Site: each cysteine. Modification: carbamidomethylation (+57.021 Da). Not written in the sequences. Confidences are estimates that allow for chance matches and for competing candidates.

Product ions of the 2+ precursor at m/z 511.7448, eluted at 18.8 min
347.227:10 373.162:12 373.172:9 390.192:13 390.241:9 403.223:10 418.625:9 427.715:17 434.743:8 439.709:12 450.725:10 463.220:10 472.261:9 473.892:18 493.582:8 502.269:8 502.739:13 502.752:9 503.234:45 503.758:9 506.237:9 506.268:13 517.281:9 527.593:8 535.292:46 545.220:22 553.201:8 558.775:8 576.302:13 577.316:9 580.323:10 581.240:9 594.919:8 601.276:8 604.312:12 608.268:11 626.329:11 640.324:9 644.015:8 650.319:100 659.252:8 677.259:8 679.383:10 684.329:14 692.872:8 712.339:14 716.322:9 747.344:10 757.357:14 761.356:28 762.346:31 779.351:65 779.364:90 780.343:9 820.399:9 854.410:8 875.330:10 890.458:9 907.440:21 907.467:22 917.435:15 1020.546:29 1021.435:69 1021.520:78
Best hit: DKEDGMLSK [99%]
Chemical formula: C41H71N11O17S | Theoretical neutral mass: 1021.4750 Da | From protein: Complement C3 (C3, Q2UVX4) | Location: 1494-1502 | Precursor neutral mass: 1021.475 Da
Fragment assignments: 347.227: y(3), 535.292: y(5), 650.319: y(6), 779.364: y(7), 373.172: b(3), 545.220: b(5), 517.281: y(5)-H2O, 761.356: y(7)-H2O, 502.739: p-H2O^2+, 503.234: p-NH3^2+

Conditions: This sample is of Chryseobacterium nematophagum origin. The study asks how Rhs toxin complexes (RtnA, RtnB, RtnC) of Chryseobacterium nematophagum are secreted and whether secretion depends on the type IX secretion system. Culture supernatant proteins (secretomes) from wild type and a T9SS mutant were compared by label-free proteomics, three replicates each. Experimental condition: material: culture supernatant (secreted proteins); time: overnight culture; extract: TCA precipitation. Proteolysis: trypsin. MS used: timsTOF HT.